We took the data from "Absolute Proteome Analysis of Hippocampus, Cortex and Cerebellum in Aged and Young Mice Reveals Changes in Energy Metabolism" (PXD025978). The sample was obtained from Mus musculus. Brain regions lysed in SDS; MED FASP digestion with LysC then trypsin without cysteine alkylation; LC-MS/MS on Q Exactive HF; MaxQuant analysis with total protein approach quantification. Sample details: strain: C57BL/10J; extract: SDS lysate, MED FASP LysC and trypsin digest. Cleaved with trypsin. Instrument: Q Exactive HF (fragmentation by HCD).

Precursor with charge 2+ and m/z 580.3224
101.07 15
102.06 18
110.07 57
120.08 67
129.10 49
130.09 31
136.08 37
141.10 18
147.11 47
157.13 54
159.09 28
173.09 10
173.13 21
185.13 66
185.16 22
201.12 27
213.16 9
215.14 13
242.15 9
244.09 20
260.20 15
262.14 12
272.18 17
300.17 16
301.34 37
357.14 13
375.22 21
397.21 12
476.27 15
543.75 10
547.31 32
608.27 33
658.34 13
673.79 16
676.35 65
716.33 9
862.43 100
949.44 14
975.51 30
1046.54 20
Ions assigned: 102.06 (imm. E), 129.10 (y1-18), 130.09 (y1-17), 147.11 (y1), 157.13 (a2), 159.09 (imm. W), 173.09 (AT internal), 185.13 (b2), 215.14 (TL internal), 262.14 (y2), 272.18 (IW-28 internal), 300.17 (IW internal), 375.22 (y3), 476.27 (y4), 547.31 (y5), 658.34 (y6-18), 676.35 (y6), 862.43 (y7), 975.51 (y8), 1046.54 (y9)
Proposed sequence: LAIWEATLDK
Probability correct: 0.99
Mods: none; Theoretical neutral mass: 1158.6285 Da; Precursor mass error: +1.5 ppm; Intensity explained: 59%; Protein: Required for meiotic nuclear division protein 1 homolog (Rmnd1, Q8CI78); Protein positions: 316-325